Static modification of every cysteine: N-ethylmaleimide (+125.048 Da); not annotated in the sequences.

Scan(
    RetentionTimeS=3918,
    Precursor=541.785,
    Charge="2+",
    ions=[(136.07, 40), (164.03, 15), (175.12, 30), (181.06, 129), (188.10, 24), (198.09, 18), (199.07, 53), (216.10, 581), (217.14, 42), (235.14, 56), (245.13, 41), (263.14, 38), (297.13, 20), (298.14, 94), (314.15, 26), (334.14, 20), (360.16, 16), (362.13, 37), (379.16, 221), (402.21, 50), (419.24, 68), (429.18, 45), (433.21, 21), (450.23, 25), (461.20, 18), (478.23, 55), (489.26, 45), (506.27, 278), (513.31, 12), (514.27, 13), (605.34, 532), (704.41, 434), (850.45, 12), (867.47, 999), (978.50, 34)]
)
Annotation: y1 +R = 175.12, y3 +PF = 419.24, y4 +S = 506.27, y5 +V = 605.34, y6 +V = 704.41, y7 +Y = 867.47, b2 +SQ = 216.10, b3 +Y = 379.16, b4 +V = 478.23, y3-NH3 = 402.21, y7-NH3 = 850.45, y8-NH3 = 978.50, b2-H2O = 198.09, b2-NH3 = 199.07, b3-NH3 = 362.13, b4-NH3 = 461.20, a2 = 188.10, a4 = 450.23, internal-YV-CO = 235.14, internal-PF = 245.13, internal-YV = 263.14, Y immonium = 136.07
Proposed sequence: SQYVVSPFR
Reliability: very high, 99%
Modifications: none; Chemical formula: C50H75N13O14; Share of listed intensity explained: 88%; Cleavages seen: 6 of 8; Observed mass: 1081.555 Da; Cleavage: one end was not made by the enzyme

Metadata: The study's record names Yarrowia lipolytica and Rhodotorula toruloides. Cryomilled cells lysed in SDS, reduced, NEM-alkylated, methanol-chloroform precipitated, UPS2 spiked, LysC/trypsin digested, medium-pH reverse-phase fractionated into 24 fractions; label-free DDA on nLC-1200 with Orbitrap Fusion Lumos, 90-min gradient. Conditions of this sample: strain: IFO0880; material: cells; method: label-free data-dependent acquisition, Orbitrap Fusion Lumos. Proteins were digested with trypsin. Fragmentation method: HCD.